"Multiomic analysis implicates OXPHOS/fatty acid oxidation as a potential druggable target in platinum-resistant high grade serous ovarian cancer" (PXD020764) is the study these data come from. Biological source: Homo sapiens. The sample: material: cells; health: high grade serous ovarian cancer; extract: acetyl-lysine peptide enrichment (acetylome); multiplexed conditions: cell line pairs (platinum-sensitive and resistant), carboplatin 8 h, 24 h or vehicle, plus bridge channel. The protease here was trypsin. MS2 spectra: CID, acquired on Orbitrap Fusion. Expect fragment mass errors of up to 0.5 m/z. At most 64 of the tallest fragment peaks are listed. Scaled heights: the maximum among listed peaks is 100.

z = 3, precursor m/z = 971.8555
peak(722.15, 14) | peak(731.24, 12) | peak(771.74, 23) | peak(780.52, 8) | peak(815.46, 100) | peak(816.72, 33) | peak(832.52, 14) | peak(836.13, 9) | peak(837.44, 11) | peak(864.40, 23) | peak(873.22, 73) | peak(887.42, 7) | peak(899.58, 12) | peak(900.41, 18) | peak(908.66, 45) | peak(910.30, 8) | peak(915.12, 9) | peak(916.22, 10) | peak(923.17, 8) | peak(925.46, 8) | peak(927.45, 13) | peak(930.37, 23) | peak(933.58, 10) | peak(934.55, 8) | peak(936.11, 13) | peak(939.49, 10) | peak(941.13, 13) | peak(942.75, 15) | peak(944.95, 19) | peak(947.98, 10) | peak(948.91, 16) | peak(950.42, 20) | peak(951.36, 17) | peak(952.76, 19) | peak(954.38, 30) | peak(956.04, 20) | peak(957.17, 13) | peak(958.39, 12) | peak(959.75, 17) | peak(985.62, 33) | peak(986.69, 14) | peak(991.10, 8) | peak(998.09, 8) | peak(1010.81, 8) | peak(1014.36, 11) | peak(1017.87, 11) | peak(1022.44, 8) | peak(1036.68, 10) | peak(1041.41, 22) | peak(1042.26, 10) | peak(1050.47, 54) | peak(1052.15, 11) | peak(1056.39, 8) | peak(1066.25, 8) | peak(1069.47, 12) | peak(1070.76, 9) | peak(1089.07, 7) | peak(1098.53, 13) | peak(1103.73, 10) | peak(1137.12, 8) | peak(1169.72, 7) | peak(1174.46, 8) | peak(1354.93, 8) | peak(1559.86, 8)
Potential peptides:
  (tmt)-SLDLSSPNMANTVNAALK(ac)PLETLSR (prob. 90%)
Modifications: a TMT 6/10/11-plex tag on the N-terminus and acetylation on K18; Explained intensity: 43%; Protein: E3 ubiquitin-protein ligase HUWE1 (HUWE1, Q7Z6Z7); Residues: 2231-2255; Species: Homo sapiens; Order not fixed by the main ion series: S1-S6, P7-N8, A10-T12, P19-R25
Peak identities: b12^2 at 731.24, b13^2 at 780.52, y7 at 815.46, b6 at 832.52, b14^2 at 837.44, b15^2 at 873.22, b16-H2O^2 at 899.58, b16^2 at 908.66, y17^2 at 936.11, b17-H2O^2 at 956.04, y8 at 985.62, y8 M+1 at 986.69, b18^2 at 1050.47, y9 or b19^2 at 1098.53, y10 at 1169.72, b9 at 1174.46, y12 at 1354.93, b13 at 1559.86